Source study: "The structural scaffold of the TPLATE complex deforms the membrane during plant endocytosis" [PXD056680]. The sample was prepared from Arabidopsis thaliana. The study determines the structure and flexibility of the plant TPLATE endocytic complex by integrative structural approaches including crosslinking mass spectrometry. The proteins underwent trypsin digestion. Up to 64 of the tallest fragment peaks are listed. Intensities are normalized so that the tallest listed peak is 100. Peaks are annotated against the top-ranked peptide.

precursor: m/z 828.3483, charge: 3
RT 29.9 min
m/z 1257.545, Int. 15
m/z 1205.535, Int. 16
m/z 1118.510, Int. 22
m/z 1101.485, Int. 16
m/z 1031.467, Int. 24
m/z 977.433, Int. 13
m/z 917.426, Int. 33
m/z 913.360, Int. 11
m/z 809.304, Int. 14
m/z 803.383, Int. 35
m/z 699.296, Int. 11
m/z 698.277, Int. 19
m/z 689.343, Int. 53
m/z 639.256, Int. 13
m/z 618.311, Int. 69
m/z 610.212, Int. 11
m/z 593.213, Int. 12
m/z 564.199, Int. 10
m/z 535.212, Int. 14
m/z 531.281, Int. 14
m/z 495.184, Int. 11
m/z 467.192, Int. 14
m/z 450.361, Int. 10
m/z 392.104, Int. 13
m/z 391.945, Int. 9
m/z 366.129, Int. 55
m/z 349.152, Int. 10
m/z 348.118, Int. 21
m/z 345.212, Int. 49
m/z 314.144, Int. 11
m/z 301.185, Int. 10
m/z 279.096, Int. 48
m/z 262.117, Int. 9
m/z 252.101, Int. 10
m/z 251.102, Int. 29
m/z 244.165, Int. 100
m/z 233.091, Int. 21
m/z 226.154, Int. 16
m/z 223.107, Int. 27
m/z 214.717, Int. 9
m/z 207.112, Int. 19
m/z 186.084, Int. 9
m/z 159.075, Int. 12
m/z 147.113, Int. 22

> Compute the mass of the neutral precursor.
First m/z − 1.00728, then × 3: 2482.023 Da.

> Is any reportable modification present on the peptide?
Yes, the peptide is modified: carbamidomethylation on E19.

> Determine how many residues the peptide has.
The peptide is 22 residues long.

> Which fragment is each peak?
y1+ at 147.113 | int AS at 159.075 | y2-H2O+ at 226.154 | y2+ at 244.165 | a2+ at 251.102 | int FN at 262.117 | b2+ at 279.096 | int NAQ at 314.144 | y3+ at 345.212 | b3-H2O+ at 348.118 | int SFN at 349.152 | b3+ at 366.129 | b4-H2O+ at 495.184 | y4+ at 531.281 | b5-NH3+ at 610.212 | y5+ at 618.311 | y6+ at 689.343 | b6+ at 698.277 | y7+ at 803.383 | b7-NH3+ at 809.304 | b8+ at 913.360 | y8+ at 917.426 | y9+ at 1031.467 | y10-NH3+ at 1101.485 | y10+ at 1118.510 | y11+ at 1205.535

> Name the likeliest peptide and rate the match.
YDSFNAQSYDSSSNNNASE[+57.0215]TPK
Conf.: good, 90%